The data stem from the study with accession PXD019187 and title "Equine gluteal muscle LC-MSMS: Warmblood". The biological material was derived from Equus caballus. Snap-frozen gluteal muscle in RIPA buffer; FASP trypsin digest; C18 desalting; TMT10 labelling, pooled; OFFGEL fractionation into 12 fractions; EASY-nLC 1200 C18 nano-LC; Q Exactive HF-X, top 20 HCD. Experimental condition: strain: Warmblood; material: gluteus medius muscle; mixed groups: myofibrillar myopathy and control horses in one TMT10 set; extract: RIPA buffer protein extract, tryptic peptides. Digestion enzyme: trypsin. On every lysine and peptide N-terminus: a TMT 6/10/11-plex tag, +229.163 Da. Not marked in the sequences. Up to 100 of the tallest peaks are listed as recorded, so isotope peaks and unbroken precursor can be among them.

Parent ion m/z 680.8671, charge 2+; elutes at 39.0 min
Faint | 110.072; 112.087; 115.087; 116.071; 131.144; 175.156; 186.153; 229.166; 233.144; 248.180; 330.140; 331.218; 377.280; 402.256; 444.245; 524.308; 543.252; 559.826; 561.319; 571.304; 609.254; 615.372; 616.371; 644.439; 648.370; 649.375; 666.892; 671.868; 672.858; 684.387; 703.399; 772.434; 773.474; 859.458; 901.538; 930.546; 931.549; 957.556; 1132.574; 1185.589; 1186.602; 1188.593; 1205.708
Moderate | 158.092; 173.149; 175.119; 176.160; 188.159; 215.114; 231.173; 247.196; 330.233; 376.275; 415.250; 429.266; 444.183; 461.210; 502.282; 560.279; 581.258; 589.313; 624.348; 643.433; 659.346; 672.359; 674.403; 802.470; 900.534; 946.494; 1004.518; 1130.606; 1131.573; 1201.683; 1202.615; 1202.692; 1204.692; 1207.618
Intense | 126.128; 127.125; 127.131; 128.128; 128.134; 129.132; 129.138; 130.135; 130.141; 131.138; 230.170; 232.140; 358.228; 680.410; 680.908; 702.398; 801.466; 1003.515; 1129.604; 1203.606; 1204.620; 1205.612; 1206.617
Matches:
1. QGSSLVVGGDGR [confident, 99%]
Monoisotopic mass: 1359.7309 Da; Precursor mass error: -8.3 ppm; Matched intensity: 74%; Cleavages seen: 10 of 11; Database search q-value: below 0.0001; Organism: Equus caballus
Labelled peaks: 232.14 is y2; 130.14 is reporter ion; 129.14 is reporter ion; 127.13 is reporter ion; 230.17 is cleaved tag; 130.14 is reporter ion; 131.14 is reporter ion; 129.13 is reporter ion; 128.13 is reporter ion; 127.13 is reporter ion; 128.13 is reporter ion; 126.13 is reporter ion; 801.47 is b6; 702.40 is b5; 358.23 is b1; 1003.52 is y11; 1129.60 is b10; 175.12 is y1; 330.23 is a1; 589.31 is b4; 900.53 is b7; 158.09 is y1-NH3; 672.36 is p-NH3^2; 215.11 is y2-NH3; 674.40 is a5; 1004.52 is y11 13C; 802.47 is b6 13C; 560.28 is y6; 502.28 is b3; 461.21 is y5; 444.18 is y5-NH3; 1130.61 is b10 13C; 231.17 is cleaved tag 13C; 415.25 is b2; 946.49 is y10; 659.35 is y7; 671.87 is p-H2O^2; 112.09 is imm(R-NH3); 773.47 is a6; 901.54 is b7 13C; 330.14 is y3-NH3; 703.40 is b5 13C; 859.46 is y9; 233.14 is y2 13C; 957.56 is b8; 772.43 is y8; 561.32 is a4; 543.25 is y6-NH3; 131.14 is reporter ion; 571.30 is b4-H2O; 672.86 is p-NH3^2 13C; 684.39 is b5-H2O